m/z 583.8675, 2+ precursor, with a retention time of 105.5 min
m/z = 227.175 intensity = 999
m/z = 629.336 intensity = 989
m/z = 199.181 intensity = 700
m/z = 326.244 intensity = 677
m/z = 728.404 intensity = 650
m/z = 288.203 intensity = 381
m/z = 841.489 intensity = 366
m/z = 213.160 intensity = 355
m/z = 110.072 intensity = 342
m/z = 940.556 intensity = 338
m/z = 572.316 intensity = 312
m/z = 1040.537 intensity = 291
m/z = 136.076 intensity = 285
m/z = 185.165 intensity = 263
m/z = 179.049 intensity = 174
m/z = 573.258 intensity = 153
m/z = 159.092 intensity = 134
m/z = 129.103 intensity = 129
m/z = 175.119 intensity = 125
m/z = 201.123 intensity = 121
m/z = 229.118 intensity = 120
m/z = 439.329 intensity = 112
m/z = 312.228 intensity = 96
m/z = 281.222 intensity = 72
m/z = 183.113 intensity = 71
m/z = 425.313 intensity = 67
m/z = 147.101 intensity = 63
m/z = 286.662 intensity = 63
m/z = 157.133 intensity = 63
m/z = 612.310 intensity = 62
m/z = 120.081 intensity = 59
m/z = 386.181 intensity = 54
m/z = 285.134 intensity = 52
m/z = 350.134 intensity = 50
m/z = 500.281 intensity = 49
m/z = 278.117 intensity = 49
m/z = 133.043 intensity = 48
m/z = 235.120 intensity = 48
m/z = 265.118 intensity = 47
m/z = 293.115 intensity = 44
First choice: LIVLVGPSGVGR
Conf.: 0.99
Close rivals: nothing close
Mods: none
Chemical formula: C53H95N15O14
Precursor mass error: +1.8 ppm
Share of listed intensity explained: 68%
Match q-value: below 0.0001
From protein: adenylate kinase (CHLRE_12g519950v5, A0A2K3D425)
Protein positions: 306-317
Taxon: Chlamydomonas reinhardtii
Fragment matches: 175.119 y1+ | 185.165 IV-CO internal | 199.181 a2+ | 213.160 IV internal | 227.175 b2+ | 286.662 y6++ | 312.228 VLV internal | 326.244 b3+ | 425.313 IVLV internal | 439.329 b4+ | 572.316 y6+ | 612.310 y7-NH3+ | 629.336 y7+ | 728.404 y8+ | 841.489 y9+ | 940.556 y10+

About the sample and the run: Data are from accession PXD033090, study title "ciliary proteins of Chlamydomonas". Source organism: Chlamydomonas reinhardtii. Experimental condition: strain: 21gr (CC-1690, mt+); genotype: wild type; material: cilia. Enzyme: trypsin. Fragmentation: HCD; instrument: Q Exactive HF.